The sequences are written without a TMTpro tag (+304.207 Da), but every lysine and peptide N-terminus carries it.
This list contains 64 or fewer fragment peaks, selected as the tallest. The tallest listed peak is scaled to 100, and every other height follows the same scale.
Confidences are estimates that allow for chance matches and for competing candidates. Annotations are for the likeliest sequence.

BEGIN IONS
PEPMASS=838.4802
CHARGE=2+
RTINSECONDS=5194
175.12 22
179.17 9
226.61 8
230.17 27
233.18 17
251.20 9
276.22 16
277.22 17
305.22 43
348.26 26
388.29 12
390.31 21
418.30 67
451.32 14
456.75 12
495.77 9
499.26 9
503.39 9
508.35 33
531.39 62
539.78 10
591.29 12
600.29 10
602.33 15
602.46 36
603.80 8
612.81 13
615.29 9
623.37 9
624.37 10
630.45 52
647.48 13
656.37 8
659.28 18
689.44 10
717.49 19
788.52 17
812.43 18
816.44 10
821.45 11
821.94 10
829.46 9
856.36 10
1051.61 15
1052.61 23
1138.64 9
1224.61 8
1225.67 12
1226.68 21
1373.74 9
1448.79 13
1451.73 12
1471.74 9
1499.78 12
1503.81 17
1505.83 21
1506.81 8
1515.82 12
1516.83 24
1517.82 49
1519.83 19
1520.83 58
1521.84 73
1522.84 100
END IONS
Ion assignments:
m/z 175.12: y1+
m/z 829.46: parent-H2O++
m/z 305.22: whole tag
Peptide candidates: {"FSSPHQSLLSIR": "60%"}
Precursor neutral mass: 1674.946 Da

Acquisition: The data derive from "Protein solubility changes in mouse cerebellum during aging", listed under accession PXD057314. Sample from Mus musculus. Recorded for this sample: run type: fraction series; material: cerebellum; fraction: 20. Protein cleavage by trypsin. MS2 spectra: HCD, acquired on Orbitrap Exploris 480.